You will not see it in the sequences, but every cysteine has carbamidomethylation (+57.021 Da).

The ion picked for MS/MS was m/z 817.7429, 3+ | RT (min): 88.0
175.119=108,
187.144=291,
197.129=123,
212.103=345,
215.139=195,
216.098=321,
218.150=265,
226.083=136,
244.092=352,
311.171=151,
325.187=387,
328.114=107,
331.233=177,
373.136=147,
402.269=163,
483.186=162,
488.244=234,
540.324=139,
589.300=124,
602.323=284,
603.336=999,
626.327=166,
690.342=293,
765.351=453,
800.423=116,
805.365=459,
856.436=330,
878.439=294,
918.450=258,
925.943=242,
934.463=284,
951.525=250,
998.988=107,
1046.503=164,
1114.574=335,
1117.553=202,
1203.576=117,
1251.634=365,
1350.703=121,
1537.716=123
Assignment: HGLDADGVIGQGTLAQLN[Deamidated]TTPSER
Assignment confidence: 90%
Molecular formula: C102H167N31O39
Calculated monoisotopic mass: 2450.2037 Da
Precursor mass error: +1.3 ppm
Explained intensity: 34%
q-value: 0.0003
Source protein: L,D-TPase catalytic domain-containing protein (Rmet_3815, Q1LGP1)
Location: 246-269
Taxon: Cupriavidus metallidurans
Neutral mass: 2450.207 Da
Peak labels:
175.119=108 <y1>,
187.144=291 <unassigned>,
197.129=123 <unassigned>,
212.103=345 <b4++>,
215.139=195 <unassigned>,
216.098=321 <unassigned>,
218.150=265 <unassigned>,
226.083=136 <unassigned>,
244.092=352 <internal-ADG>,
311.171=151 <unassigned>,
325.187=387 <unassigned>,
328.114=107 <unassigned>,
331.233=177 <unassigned>,
373.136=147 <unassigned>,
402.269=163 <unassigned>,
483.186=162 <unassigned>,
488.244=234 <y4>,
540.324=139 <unassigned>,
589.300=124 <y5>,
602.323=284 <unassigned>,
603.336=999 <unassigned>,
626.327=166 <unassigned>,
690.342=293 <y6>,
765.351=453 <b8>,
800.423=116 <unassigned>,
805.365=459 <y7>,
856.436=330 <unassigned>,
878.439=294 <b9>,
918.450=258 <y8>,
925.943=242 <unassigned>,
934.463=284 <unassigned>,
951.525=250 <unassigned>,
998.988=107 <unassigned>,
1046.503=164 <y9>,
1114.574=335 <unassigned>,
1117.553=202 <y10>,
1203.576=117 <b13-H2O>,
1251.634=365 <unassigned>,
1350.703=121 <unassigned>,
1537.716=123 <unassigned>

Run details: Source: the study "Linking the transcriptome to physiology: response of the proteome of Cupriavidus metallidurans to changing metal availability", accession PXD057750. The biological source of the sample is Cupriavidus metallidurans CH34. Proteins were cut into peptides with trypsin. Spectra were recorded on Orbitrap Exploris 480 using HCD fragmentation.